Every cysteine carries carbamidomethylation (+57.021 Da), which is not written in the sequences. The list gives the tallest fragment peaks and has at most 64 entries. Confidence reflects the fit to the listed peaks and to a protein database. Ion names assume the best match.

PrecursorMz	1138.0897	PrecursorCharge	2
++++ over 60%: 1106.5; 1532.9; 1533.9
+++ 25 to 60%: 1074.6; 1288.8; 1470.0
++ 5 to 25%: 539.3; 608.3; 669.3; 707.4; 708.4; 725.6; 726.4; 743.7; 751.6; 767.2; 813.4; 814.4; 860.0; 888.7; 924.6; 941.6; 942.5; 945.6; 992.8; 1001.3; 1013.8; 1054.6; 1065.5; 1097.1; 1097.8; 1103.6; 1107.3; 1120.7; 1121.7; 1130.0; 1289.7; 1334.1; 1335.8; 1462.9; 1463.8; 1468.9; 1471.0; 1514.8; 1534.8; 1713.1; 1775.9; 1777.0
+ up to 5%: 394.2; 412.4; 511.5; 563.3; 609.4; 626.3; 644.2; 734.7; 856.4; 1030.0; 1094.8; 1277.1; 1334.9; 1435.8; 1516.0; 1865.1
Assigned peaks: 412.4 (y4), 511.5 (y5), 813.4 (y9), 941.6 (y10), 1054.6 (y11), 1288.8 (y13), 1435.8 (y14), 1532.9 (y15), 767.2 (y15²⁺), 860.0 (y16²⁺), 1775.9 (y17), 888.7 (y17²⁺), 743.7 (b7), 1462.9 (b13), 1001.3 (b19²⁺), 924.6 (y10-NH3), 1514.8 (y15-H2O), 539.3 (b6-H2O), 725.6 (b7-H2O), 1289.7 (y13 M+1), 1516.0 (y15-H2O M+1), 1533.9 (y15 M+1), 1777.0 (y17 M+1)
Rank 1: VSTVIGWPM[Oxidation]PHLQGSASVHGAK 0.99
Calculated monoisotopic mass: 2274.1579 Da | Intensity explained: 43% | Cleavages seen: 11 of 21 | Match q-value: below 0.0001 | Stretches of unproven order: V1-I5, P10-H11, G14-S17, G20-K22

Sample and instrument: Organism: Cutibacterium granulosum DSM 20700. Digestion: trypsin. Acquisition: CID on Orbitrap Fusion Lumos. The fragment scans are low resolution (about ±0.5 m/z).